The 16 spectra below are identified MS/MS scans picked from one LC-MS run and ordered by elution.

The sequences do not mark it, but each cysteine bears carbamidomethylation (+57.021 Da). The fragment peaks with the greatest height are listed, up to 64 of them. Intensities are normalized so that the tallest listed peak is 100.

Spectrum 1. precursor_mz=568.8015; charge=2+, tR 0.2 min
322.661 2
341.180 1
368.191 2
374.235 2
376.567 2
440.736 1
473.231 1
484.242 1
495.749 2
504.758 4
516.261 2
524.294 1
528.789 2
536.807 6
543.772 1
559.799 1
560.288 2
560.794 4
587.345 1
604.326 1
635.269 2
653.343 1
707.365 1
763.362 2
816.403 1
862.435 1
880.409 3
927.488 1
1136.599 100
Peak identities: y(3) (374.235), y(5) (604.326), y(7) (880.409), y(8)++ (504.758), b(6) (763.362), b(7) (862.435), b(8)++ (495.749), y(7)-CH4SO (816.403), parent-H2O++ (559.799), parent-NH3++ (560.288), parent (1136.599)
Peptide call: KKM(ox)ETEVQK
Reliability: 0.90
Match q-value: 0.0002
Order taken from the database: M3-E4, T5-E6

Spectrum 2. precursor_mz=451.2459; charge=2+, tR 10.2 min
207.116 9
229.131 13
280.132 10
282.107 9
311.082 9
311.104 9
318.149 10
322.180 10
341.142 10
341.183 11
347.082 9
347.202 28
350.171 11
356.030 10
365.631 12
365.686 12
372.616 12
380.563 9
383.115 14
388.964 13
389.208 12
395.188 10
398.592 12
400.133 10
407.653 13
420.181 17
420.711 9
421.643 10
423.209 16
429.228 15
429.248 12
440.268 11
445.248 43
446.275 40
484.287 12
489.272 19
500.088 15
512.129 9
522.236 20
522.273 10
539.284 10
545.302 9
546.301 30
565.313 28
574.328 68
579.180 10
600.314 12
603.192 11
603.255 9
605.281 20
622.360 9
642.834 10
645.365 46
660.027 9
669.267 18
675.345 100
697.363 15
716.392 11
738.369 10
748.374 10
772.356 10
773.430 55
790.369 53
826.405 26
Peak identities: y(3) (347.202), y(4) (446.275), y(5) (574.328), y(6) (645.365), y(7) (716.392), y(8) (773.430), y(2)-NH3 (229.131), y(4)-NH3 (429.248)
Peptide call: AGGAAQVTAR
Reliability: 0.99
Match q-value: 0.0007
Order taken from the database: A1-G2, T8-R10

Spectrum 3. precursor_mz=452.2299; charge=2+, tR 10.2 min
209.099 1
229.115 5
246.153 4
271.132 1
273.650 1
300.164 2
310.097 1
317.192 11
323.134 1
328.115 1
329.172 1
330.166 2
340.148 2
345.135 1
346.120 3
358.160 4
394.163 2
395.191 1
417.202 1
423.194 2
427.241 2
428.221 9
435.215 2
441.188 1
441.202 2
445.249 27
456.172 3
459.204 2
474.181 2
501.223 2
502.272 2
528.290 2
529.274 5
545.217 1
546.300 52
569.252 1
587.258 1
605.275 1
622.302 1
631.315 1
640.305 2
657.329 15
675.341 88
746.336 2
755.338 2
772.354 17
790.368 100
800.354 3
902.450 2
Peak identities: y(2) (246.153), y(3) (317.192), y(4) (445.249), y(5) (546.300), y(5)++ (273.650), y(6) (675.341), y(7) (790.368), b(2) (229.115), b(3) (358.160), b(4) (459.204), b(5) (587.258), y(3)-NH3 (300.164), y(4)-H2O (427.241), y(4)-NH3 (428.221), y(5)-H2O (528.290), y(5)-NH3 (529.274), y(6)-H2O (657.329), y(6)-H2O++ (329.172), y(7)-H2O (772.354), b(3)-H2O (340.148), b(4)-H2O (441.202), b(5)-H2O (569.252), b(6)-H2O (640.305), a(3) (330.166), int. DET (346.120), int. DETQ (474.181)
Peptide call: LDETQAAR
Reliability: 0.99
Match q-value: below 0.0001
Order taken from the database: A7-R8

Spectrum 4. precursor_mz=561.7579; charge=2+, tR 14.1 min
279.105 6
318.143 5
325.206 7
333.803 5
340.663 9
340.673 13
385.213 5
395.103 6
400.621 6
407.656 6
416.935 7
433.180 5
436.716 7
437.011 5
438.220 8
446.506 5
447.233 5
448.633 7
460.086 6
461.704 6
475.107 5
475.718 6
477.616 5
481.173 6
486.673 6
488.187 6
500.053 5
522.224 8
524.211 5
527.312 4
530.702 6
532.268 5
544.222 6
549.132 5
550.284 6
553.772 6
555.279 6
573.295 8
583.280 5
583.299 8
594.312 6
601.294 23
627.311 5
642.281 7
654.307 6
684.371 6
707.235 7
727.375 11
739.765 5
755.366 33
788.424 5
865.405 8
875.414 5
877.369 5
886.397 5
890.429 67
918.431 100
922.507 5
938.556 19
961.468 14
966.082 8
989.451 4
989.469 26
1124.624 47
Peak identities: y(5) (522.224), b(5) (601.294), b(7) (755.366), b(8) (918.431), b(9) (989.469), y(8)-NH3 (877.369), b(5)-H2O (583.280), b(6)-H2O++ (340.673), a(5) (573.295), a(7) (727.375), a(9) (961.468), int. PGY (318.143)
Peptide call: LDRESPGYAD
Reliability: 0.99
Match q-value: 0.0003
Order taken from the database: L1-S5, P6-G7

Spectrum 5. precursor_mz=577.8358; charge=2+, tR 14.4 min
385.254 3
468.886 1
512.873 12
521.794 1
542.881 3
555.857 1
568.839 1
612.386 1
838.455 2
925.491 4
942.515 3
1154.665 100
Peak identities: y(3) (385.254), y(5) (612.386), y(9) (942.515), y(8)-NH3 (838.455), y(9)-NH3 (925.491), parent-H2O++ (568.839), parent (1154.665)
Peptide call: LVSGGEARPIR
Reliability: 0.90
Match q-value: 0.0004
Order taken from the database: L1-V2, S3-E6, A7-R8, P9-R11

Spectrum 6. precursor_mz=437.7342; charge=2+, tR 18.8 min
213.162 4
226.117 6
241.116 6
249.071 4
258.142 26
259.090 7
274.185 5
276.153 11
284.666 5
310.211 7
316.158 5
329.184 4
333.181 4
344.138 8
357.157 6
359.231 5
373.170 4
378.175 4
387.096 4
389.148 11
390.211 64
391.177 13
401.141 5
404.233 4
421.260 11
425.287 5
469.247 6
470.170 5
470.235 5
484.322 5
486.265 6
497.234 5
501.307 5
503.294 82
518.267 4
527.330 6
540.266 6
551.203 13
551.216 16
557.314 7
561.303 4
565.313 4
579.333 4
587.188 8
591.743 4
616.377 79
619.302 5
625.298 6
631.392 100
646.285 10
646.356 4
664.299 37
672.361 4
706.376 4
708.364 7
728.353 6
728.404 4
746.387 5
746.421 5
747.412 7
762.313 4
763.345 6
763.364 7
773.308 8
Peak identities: y(4) (390.211), y(5) (503.294), y(6) (616.377), b(2) (259.090), y(3)-NH3 (316.158), y(5)-NH3 (486.265), y(7)-NH3 (728.404), int. LGSA (329.184)
Peptide call: EEILGSAR
Reliability: 0.85
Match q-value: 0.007
Order taken from the database: G5-R8

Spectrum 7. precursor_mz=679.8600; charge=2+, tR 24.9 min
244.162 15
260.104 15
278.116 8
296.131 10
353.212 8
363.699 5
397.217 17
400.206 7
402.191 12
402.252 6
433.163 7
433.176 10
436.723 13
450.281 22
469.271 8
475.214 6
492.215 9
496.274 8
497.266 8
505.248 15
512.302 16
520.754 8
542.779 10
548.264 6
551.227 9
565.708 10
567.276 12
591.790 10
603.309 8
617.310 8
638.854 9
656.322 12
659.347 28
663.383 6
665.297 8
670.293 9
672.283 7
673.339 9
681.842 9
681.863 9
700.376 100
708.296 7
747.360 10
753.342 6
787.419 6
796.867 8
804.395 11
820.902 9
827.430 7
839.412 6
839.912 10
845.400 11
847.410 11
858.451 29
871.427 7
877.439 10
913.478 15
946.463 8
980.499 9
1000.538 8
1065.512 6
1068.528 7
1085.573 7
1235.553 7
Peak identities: y(6) (603.309), y(7) (700.376), y(8) (847.410), b(5) (512.302), b(6) (659.347), b(8) (827.430), int. VDAM(ox) (433.176)
Peptide call: LIVDAM(ox)PATAQGR
Reliability: 0.90
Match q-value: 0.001
Order taken from the database: L1-A5, T9-R13

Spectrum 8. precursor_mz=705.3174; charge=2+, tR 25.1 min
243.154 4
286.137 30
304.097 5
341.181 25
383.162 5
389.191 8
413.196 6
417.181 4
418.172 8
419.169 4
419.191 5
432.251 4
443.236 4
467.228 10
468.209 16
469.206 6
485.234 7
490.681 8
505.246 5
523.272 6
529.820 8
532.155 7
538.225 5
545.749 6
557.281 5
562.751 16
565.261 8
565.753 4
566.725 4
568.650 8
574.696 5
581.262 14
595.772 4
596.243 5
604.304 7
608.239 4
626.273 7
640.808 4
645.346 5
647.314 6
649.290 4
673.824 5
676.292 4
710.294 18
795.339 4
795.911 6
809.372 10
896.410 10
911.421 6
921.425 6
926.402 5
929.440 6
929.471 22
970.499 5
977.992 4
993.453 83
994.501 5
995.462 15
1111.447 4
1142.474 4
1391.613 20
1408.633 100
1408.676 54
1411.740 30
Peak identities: y(5) (581.262), y(6) (710.294), y(7) (809.372), y(8) (896.410), y(9) (993.453), y(10)++ (562.751), b(3) (286.137), b(4) (417.181), int. GDM (304.097)
Peptide call: LGDMPSVESM(ox)AEK
Reliability: 0.99
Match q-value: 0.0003
Order taken from the database: L1-D3, S9-K13

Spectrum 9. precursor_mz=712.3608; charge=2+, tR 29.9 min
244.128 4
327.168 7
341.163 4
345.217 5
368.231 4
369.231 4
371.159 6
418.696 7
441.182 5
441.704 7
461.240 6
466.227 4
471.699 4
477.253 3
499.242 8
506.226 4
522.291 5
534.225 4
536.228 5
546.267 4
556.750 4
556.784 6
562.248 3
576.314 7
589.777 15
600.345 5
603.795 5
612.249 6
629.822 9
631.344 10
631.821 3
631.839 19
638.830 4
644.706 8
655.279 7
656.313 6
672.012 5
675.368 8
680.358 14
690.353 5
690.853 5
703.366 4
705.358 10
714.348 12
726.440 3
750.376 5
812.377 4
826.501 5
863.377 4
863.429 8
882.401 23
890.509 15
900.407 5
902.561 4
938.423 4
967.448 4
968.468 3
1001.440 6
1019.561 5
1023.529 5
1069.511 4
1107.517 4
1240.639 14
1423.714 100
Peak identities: y(4) (466.227), y(6) (680.358), y(8) (890.509), y(9) (1019.561), b(5) (534.225), a(5) (506.226), parent-H2O++ (703.366)
Peptide call: YPGSEPLLTTAM(ox)K
Reliability: 0.90
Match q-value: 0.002
Order taken from the database: Y1-S4, P6-L7, L8-T9, T10-K13

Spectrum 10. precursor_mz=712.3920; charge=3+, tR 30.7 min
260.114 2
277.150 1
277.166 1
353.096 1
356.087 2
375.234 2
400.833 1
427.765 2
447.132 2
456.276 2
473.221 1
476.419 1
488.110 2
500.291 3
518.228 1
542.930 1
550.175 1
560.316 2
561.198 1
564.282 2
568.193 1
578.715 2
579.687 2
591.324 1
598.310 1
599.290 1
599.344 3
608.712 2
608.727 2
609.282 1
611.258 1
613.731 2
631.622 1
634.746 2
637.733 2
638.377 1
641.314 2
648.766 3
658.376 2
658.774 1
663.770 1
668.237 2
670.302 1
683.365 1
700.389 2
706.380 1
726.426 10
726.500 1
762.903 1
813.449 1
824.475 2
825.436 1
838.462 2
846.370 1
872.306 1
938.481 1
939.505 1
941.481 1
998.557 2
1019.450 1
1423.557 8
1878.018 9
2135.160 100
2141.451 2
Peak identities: y(8) (726.426), y(9)++ (427.765), y(10)++ (456.276), y(11) (998.557), y(13)++ (599.344), y(17)++ (838.462), y(19) (1878.018), y(19)++ (939.505), b(9) (938.481), b(13)++ (641.314), parent-H2O+++ (706.380), parent (2135.160)
Peptide call: SGLTTHILDQASGKPAAGVGVR
Reliability: 0.90
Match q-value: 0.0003
Order taken from the database: S1-L3, H6-D9, Q10-A11, P15-R22

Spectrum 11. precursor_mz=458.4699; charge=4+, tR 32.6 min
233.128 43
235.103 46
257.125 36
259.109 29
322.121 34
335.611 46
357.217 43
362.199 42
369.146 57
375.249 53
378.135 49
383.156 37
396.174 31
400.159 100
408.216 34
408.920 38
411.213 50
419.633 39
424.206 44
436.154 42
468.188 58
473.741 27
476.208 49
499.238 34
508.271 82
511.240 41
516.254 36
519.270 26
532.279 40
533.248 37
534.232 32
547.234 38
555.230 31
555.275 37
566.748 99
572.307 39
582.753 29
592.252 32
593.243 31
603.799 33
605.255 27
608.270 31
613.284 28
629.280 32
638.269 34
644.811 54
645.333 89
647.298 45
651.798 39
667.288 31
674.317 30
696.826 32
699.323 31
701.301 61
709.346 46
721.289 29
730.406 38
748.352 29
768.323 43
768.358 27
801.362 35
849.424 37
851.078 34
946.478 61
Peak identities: y(4) (508.271), y(5) (645.333), y(7) (849.424), y(8) (946.478), y(8)++ (473.741), y(9)++ (555.275), y(10)++ (603.799), b(2)-NH3 (259.109)
Peptide call: FQPDHPYPGFHDFVK
Reliability: 0.90
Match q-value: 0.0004
Order taken from the database: F1-H5, G9-F10, D12-K15

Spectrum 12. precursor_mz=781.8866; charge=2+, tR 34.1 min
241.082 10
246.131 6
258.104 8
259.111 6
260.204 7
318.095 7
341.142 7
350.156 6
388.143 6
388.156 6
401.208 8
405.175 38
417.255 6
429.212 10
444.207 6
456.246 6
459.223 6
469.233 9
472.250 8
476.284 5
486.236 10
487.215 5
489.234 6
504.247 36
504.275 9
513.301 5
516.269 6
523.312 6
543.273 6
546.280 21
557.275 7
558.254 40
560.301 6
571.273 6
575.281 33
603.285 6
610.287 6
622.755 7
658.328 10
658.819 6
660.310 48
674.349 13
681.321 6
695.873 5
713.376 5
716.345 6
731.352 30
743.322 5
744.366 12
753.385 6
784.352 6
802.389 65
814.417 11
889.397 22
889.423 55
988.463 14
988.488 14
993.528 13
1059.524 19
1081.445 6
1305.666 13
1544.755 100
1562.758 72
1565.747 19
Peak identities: y(3) (401.208), y(4) (472.250), y(5) (603.285), y(6) (660.310), y(7) (731.352), y(8) (802.389), y(9) (889.423), y(10) (988.488), y(11) (1059.524), y(13) (1305.666), b(2) (258.104), b(3) (405.175), b(4) (504.247), b(5) (575.281), b(6) (674.349), b(2)-NH3 (241.082), b(3)-NH3 (388.156), b(4)-H2O (486.236), b(4)-NH3 (487.215), b(5)-H2O (557.275), b(5)-NH3 (558.254), b(7)-NH3 (744.366), b(8)-H2O (814.417), parent (1562.758)
Peptide call: QEFVAVSAAGMAPER
Reliability: 0.99
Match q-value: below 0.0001
Order taken from the database: Q1-E2, P13-R15

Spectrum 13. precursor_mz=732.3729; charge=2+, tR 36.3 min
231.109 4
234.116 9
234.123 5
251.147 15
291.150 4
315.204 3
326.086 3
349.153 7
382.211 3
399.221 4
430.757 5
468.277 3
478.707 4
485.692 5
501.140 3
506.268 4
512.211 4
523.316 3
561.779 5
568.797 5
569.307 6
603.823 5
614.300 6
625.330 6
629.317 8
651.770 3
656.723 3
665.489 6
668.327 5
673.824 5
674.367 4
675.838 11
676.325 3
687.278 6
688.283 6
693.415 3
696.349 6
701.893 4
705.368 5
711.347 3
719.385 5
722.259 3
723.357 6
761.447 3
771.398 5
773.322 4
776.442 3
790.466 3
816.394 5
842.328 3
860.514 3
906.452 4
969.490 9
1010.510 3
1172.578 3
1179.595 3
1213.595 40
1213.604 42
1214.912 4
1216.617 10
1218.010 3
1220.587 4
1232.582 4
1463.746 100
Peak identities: y(6) (705.368), y(8) (969.490), y(10) (1213.604), y(11)++ (675.838), b(2) (251.147), b(7) (816.394), parent-H2O++ (723.357), parent (1463.746)
Peptide call: LHPFYTGVTSWR
Reliability: 0.90
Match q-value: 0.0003
Order taken from the database: P3-F4, Y5-T6, V8-R12

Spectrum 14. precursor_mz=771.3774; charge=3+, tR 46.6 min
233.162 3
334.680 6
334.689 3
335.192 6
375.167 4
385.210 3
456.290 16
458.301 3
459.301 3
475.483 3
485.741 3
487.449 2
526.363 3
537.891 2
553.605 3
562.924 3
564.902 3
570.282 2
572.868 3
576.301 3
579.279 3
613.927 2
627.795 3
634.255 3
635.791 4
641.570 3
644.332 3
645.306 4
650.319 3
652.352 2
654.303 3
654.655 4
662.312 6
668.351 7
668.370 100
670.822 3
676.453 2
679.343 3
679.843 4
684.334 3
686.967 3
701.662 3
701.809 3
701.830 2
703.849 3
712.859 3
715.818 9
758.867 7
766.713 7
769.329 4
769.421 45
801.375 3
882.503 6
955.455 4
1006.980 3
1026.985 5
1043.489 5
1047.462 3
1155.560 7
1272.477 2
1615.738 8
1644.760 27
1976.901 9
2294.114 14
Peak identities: y(4) (456.290), y(6) (668.370), y(6)++ (334.689), y(7) (769.421), y(7)++ (385.210), y(8) (882.503), y(10)++ (579.279), y(12)++ (679.343), b(8) (955.455), b(10) (1155.560), b(11)++ (635.791), b(12)++ (715.818), b(14) (1644.760), y(10)-H2O++ (570.282), y(12)-NH3++ (670.822), a(2) (233.162), int. CLT (375.167), y(12)++ 13C (679.843)
Peptide call: FLDEVHDVSLDCLTPDPALR
Reliability: 0.90
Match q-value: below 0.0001
Order taken from the database: F1-V8, S9-L10, P15-D16, P17-R20

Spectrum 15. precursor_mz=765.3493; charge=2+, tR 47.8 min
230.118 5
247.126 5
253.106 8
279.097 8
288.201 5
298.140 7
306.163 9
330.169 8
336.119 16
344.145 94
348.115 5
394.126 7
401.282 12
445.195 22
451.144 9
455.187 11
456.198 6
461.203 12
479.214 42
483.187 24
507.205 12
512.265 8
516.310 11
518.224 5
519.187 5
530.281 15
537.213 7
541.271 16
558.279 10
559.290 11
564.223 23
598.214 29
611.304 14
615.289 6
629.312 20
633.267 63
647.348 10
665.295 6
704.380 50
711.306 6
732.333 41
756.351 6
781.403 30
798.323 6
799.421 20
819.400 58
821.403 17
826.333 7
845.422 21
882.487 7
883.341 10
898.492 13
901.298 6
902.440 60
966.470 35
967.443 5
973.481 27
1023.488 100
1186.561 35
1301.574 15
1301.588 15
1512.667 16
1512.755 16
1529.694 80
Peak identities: y(2) (288.201), y(3) (401.282), y(4) (516.310), y(5) (647.348), y(6) (704.380), y(7) (819.400), y(8) (966.470), y(9) (1023.488), y(10) (1186.561), y(11) (1301.588), b(3) (344.145), b(4) (507.205), b(5) (564.223), b(6) (711.306), b(7) (826.333), b(8) (883.341), a(4) (479.214), a(7) (798.323), parent-H2O++ (756.351), parent (1529.694), int. DYG (336.119), int. DDY (394.126), int. DDYG (451.144), int. DYGF (483.187)
Peptide call: LDDYGFDGMDLIR
Reliability: 0.99
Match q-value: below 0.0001
Order taken from the database: L1-D2, I12-R13
Probably co-isolated: SIEDLAGLVPDDMR, 2+, precursor 765.88. Ions: b(5) (558.279), b(6) (629.312), y(5) (633.267), y(6) (732.333), b(8) (799.421), y(8) (902.440)

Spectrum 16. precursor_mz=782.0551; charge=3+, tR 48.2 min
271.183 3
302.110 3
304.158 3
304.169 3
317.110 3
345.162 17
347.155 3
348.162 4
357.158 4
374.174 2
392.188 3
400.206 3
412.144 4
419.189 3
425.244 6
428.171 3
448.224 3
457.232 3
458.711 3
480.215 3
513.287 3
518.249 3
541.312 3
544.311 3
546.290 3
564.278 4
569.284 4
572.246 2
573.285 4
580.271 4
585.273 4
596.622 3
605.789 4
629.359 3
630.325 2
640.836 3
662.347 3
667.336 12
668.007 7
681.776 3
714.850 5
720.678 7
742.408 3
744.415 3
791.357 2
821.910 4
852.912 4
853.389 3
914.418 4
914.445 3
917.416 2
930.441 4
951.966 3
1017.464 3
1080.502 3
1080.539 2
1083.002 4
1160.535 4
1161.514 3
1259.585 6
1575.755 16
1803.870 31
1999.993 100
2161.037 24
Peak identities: y(2) (304.158), y(3) (419.189), y(4) (518.249), y(6)++ (392.188), y(7) (914.418), y(10)++ (580.271), y(13)++ (714.850), y(14) (1575.755), y(15)++ (852.912), y(16) (1803.870), y(17)++ (951.966), y(18) (1999.993), y(18)+++ (667.336), y(19)++ (1080.502), y(19)+++ (720.678), b(3) (345.162), int. CPV (357.158)
Peptide call: ALCPVVEFGLVGSTMHQVDER
Reliability: 0.99
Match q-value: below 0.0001
Order taken from the database: A1-L2, G9-V11, G12-T14, H16-Q17, E20-R21

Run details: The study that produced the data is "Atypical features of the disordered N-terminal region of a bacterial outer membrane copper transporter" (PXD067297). organism=Caulobacter vibrioides NA1000. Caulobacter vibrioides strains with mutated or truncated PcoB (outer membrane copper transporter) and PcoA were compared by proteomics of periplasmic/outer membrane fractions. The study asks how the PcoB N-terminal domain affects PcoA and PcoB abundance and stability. Conditions of this sample: strain: NA1000; medium: PYE. Protease: trypsin. These spectra were measured on timsTOF Pro.